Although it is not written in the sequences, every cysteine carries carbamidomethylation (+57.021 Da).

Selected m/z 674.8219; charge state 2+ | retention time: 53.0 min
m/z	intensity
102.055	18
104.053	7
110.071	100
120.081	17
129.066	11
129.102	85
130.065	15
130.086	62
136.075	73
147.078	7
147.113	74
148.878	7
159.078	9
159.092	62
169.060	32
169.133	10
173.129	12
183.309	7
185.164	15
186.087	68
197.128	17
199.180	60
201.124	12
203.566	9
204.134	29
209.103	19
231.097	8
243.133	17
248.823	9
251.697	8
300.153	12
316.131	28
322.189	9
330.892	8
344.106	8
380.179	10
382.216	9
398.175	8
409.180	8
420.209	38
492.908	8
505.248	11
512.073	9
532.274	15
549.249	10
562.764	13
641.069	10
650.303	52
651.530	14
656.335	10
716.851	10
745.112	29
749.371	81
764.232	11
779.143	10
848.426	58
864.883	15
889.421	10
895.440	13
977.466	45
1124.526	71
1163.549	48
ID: GQWEVVTESEGK
Certainty: 99%
Precursor error: -1.0 ppm
Bonds covered: 9 of 11
Annotation:
y1-H2O 129.102
y7 749.371
y1 147.113
b2 186.087
imm(W) 159.092
y1-NH3 130.086
y8 848.426
y6 650.303
y10 1163.549
y9 977.466
y4 420.209
b2-NH3 169.060
y2 204.134
internal-WE 316.131
imm(E) 102.055
internal-VT-CO 173.129
internal-VT 201.124
y5 549.249
internal-TE 231.097

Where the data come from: The sample was prepared from Homo sapiens. The experiment used HCD for fragmentation.